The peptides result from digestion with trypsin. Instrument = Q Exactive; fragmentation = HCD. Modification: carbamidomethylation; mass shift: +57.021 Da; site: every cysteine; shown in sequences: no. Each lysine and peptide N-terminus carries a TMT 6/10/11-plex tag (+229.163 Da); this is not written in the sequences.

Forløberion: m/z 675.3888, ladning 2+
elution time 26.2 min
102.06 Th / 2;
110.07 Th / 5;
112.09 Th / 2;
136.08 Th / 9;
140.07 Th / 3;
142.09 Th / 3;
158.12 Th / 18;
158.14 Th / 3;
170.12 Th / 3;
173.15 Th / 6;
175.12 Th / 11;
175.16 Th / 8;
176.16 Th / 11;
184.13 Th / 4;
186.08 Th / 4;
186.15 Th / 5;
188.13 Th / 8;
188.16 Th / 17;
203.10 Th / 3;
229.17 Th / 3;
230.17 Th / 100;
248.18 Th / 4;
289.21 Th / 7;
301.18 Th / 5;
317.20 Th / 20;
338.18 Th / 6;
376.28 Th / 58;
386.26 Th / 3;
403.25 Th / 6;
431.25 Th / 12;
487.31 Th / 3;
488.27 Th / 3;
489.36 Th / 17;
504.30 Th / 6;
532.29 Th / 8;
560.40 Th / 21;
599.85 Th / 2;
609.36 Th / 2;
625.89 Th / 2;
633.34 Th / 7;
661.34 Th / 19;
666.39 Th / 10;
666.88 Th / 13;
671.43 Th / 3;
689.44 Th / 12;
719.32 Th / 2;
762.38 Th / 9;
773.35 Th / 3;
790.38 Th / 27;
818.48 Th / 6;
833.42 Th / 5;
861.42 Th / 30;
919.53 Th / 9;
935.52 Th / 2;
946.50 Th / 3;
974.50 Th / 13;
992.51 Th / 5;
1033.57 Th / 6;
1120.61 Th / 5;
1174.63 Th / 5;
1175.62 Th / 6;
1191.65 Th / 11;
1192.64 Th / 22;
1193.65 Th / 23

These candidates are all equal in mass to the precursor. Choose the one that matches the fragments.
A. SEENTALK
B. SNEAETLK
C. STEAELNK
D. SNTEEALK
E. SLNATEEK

SNTEEALK (D). b and y ions matched: 8 for A, 8 for B, 4 for C, 14 for D and 4 for E.

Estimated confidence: firm
Explained peaks: 102.06 E immonium; 230.17 cleaved tag; 289.21 a1; 317.20 b1; 376.28 y1; 403.25 a2; 431.25 b2; 489.36 y2; 504.30 a3; 532.29 b3; 560.40 y3; 633.34 a4; 661.34 b4; 666.39 parent-18(2+); 666.88 parent-17(2+); 671.43 y4-18; 689.44 y4; 762.38 a5; 773.35 b5-17; 790.38 b5; 818.48 y5; 833.42 a6; 861.42 b6; 919.53 y6; 946.50 a7; 974.50 b7; 1033.57 y7